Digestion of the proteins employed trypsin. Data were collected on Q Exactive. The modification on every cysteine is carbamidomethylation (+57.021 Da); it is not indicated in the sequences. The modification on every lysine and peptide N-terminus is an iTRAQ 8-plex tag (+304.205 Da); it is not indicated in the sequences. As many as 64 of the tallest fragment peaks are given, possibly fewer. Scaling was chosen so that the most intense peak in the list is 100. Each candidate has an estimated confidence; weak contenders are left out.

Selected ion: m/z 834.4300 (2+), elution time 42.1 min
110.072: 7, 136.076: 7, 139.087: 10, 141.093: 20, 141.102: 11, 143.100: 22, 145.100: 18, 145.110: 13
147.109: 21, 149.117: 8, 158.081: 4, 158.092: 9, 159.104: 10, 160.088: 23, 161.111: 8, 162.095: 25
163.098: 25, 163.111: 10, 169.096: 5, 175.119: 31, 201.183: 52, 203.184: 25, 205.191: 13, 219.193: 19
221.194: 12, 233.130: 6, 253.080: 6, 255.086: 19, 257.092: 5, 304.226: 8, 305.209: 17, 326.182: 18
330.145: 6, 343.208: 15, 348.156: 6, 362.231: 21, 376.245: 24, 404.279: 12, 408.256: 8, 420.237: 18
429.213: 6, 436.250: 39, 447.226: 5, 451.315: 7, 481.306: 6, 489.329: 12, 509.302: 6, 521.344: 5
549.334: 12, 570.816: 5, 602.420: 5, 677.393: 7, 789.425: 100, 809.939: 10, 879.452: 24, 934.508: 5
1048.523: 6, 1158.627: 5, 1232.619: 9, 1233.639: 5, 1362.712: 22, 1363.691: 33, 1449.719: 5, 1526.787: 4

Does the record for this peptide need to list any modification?
No reportable modification.

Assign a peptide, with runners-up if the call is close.
MLQSDPYSVPAR
How sure: highly likely
Next best: -

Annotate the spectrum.
| m/z | ion |
|---|---|
| 136.076 | immonium Y |
| 158.092 | y1-NH3 |
| 175.119 | y1 |
| 305.209 | cleaved tag |
| 326.182 | y3-NH3 |
| 330.145 | int PYS-H2O |
| 343.208 | y3 |
| 348.156 | int PYS |
| 408.256 | a1 |
| 436.250 | b1 |
| 521.344 | a2 |
| 549.334 | b2 |
| 677.393 | b3 |
| 789.425 | y7 |
| 879.452 | b5 |
| 1232.619 | y11 |

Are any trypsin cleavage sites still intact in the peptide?
Count: 0.

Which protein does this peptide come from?
Vinculin (VCL, P18206), residues 94 to 105.

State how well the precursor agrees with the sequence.
With a calculated m/z of 834.4400, the error comes to -12.0 ppm.

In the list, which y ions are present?
y1, y3, y7 and y11.